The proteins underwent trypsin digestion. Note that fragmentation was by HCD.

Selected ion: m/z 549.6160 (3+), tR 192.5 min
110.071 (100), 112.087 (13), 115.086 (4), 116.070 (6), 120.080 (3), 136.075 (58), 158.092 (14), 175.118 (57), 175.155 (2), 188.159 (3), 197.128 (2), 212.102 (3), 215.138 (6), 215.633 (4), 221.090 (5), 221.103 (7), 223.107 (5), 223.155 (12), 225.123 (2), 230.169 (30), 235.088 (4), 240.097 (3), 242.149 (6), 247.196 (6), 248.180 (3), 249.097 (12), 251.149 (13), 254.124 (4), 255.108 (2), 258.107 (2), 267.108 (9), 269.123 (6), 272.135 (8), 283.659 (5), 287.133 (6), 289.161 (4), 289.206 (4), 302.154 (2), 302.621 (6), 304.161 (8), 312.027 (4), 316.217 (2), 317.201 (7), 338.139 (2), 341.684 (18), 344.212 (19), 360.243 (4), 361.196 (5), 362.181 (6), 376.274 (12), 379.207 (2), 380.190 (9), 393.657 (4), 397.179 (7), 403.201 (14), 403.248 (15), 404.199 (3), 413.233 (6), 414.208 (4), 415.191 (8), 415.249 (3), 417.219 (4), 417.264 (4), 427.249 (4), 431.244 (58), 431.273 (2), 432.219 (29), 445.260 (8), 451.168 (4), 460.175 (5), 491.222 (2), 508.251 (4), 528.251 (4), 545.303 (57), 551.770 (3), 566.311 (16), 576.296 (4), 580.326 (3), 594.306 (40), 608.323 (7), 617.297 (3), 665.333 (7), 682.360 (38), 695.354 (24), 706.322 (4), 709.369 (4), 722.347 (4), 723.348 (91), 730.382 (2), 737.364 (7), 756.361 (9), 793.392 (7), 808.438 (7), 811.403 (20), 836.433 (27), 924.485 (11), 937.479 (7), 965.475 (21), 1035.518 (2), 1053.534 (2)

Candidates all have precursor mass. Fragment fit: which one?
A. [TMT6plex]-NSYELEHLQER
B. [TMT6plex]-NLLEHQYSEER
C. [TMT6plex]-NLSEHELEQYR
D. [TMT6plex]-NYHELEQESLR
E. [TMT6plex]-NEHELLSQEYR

A. The matched b and y ions number 16 for A, 3 for B, 2 for C, 3 for D and 2 for E.

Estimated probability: 99%
Peak identities: 110.07 (imm(H)) | 723.35 (b4) | 136.08 (imm(Y)) | 431.24 (b2) | 175.12 (y1) | 545.30 (y4) | 594.31 (b3) | 682.36 (y5) | 230.17 (intact tag) | 432.22 (y3) | 836.43 (b5) | 695.35 (a4) | 965.48 (b6) | 811.40 (y6) | 344.21 (b1) | 341.68 (y5(2+)) | 566.31 (a3) | 403.25 (a2) | 158.09 (y1-NH3) | 251.15 (int. HL) | 112.09 (imm(R-NH3)) | 223.16 (int. HL-CO) | 249.10 (int. EH-H2O) | 924.49 (y7) | 267.11 (int. EH) | 380.19 (int. LEH) | 304.16 (y2) | 415.19 (y3-NH3) | 808.44 (a5) | 937.48 (a6) | 665.33 (y5-NH3) | 793.39 (y6-H2O) | 287.13 (y2-NH3) | 362.18 (int. LEH-H2O) | 242.15 (int. LQ) | 413.23 (b2-H2O) | 576.30 (b3-H2O) | 508.25 (int. EHLQ) | 706.32 (b4-NH3) | 414.21 (y3-H2O) | 551.77 (b7(2+)) | 240.10 (int. QE-H2O) | 258.11 (int. QE) | 379.21 (int. HLQ) | 1035.52 (y8-H2O) | 1053.53 (y8) | 316.22 (a1)